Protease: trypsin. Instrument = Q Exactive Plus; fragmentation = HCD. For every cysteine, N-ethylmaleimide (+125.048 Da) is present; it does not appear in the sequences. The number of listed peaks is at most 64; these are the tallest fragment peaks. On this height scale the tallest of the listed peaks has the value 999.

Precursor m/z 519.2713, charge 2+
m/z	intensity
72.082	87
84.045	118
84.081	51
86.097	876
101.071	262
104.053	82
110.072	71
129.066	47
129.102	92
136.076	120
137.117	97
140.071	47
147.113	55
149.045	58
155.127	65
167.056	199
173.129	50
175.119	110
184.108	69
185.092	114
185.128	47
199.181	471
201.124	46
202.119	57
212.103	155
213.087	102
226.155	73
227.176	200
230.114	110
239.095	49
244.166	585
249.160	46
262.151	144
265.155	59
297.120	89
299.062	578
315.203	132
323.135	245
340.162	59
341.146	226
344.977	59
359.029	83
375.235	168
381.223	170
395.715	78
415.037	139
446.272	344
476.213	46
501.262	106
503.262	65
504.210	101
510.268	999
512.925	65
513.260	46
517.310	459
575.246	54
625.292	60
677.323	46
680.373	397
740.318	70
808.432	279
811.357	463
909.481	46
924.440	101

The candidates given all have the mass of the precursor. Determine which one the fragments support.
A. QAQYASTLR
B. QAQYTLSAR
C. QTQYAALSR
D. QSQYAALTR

C, sequence QTQYAALSR. Matched b and y ions: 2 for A, 3 for B, 9 for C and 2 for D.

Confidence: 90%
Assignments: 84.045 [imm Q-NH3], 86.097 [imm L/I], 101.071 [a1+], 136.076 [imm Y], 173.129 [LS-CO internal], 175.119 [y1+], 185.128 [AL internal], 201.124 [LS internal], 202.119 [a2+], 212.103 [b2-H2O+], 213.087 [b2-NH3+], 230.114 [b2+], 262.151 [y2+], 340.162 [b3-H2O+], 341.146 [b3-NH3+], 375.235 [y3+], 395.715 [y7-H2O++], 446.272 [y4+], 504.210 [b4-NH3+], 510.268 [parent-H2O++], 517.310 [y5+], 575.246 [b5-NH3+], 680.373 [y6+], 808.432 [y7+], 909.481 [y8+]